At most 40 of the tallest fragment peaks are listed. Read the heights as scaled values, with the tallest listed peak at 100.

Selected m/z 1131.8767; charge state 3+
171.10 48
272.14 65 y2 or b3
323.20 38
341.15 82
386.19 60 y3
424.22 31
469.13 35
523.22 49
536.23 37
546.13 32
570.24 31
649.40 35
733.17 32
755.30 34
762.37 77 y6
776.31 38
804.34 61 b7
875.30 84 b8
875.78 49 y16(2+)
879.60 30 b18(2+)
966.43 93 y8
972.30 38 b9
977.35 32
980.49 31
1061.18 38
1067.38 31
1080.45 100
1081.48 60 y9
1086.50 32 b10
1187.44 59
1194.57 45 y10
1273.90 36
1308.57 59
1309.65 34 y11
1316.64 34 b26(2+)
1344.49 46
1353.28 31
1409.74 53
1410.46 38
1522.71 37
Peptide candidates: {"AAEYMTHAPNGSINSVGGIITDIN(+0.98)GFNYVNPR": 0.35}

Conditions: Organism of origin: Trichodesmium erythraeum IMS101. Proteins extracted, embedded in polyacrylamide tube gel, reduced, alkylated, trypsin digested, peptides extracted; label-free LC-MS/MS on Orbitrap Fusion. Experimental condition: strain: IMS101. Digestion of the proteins employed trypsin. Spectra were acquired on Orbitrap Fusion. Expect fragment mass errors of up to 0.5 m/z.